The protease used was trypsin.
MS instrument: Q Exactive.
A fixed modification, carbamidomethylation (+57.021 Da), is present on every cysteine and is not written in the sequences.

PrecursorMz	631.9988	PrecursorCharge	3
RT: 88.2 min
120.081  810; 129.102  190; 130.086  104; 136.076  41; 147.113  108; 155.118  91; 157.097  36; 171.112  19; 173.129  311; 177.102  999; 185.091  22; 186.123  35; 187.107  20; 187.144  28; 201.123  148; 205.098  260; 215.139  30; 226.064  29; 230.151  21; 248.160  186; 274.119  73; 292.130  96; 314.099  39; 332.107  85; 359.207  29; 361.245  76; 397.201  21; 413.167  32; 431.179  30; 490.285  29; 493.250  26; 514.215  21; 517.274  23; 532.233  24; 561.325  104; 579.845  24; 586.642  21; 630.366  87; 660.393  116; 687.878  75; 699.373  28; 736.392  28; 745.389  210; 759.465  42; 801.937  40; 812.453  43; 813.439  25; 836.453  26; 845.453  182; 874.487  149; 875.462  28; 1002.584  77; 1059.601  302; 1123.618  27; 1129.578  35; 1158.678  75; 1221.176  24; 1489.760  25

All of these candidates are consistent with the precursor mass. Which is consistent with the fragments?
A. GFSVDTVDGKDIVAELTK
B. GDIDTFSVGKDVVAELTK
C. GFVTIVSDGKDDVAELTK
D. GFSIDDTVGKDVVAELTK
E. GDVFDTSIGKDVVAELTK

D, sequence GFSIDDTVGKDVVAELTK.

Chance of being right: 0.99
Peak annotations: 120.08: imm. F | 129.10: y1-H2O | 130.09: y1-NH3 | 147.11: y1 | 157.10: int. VG | 171.11: int. VA | 173.13: int. SI-CO | 177.10: a2 | 186.12: int. GK | 187.14: int. LT-CO | 201.12: int. SI | 205.10: b2 | 215.14: int. LT | 230.15: y2-H2O | 248.16: y2 | 274.12: b3-H2O | 292.13: b3 | 314.10: int. DDT-H2O | 332.11: int. DDT | 361.25: y3 | 431.18: int. SIDD | 490.29: y4 | 561.33: y5 | 579.85: y11^2+ | 630.37: y12^2+ | 660.39: y6 | 687.88: y13^2+ | 736.39: y14-H2O^2+ | 745.39: y14^2+ | 759.47: y7 | 801.94: y15^2+ | 836.45: y16-H2O^2+ | 845.45: y16^2+ | 874.49: y8 | 1002.58: y9 | 1059.60: y10 | 1158.68: y11 | 1489.76: y14